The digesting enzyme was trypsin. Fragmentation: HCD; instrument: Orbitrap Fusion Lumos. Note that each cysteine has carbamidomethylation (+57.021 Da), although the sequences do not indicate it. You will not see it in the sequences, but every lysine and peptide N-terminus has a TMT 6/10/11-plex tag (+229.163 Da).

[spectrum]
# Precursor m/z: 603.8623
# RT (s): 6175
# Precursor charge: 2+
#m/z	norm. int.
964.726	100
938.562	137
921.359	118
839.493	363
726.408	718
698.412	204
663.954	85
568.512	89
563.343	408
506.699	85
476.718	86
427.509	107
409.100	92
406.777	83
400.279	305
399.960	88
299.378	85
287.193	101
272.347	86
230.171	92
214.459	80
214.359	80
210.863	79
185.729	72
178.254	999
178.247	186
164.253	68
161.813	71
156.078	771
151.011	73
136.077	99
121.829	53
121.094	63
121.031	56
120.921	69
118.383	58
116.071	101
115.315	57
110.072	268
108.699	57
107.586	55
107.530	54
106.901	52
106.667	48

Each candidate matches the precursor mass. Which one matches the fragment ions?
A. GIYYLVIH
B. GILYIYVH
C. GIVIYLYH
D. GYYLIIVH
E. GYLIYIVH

Final answer: A, GIYYLVIH. Compare the matched b and y ions: 7 for A, 3 for B, 3 for C, 4 for D and 4 for E.

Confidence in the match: 99%
Interpreted peaks: {"H immonium": 110.072, "Y immonium": 136.077, "y1": 156.078, "cleaved tag": 230.171, "b1": 287.193, "b2": 400.279, "b3": 563.343, "a4": 698.412, "b4": 726.408, "b5": 839.493, "b6": 938.562}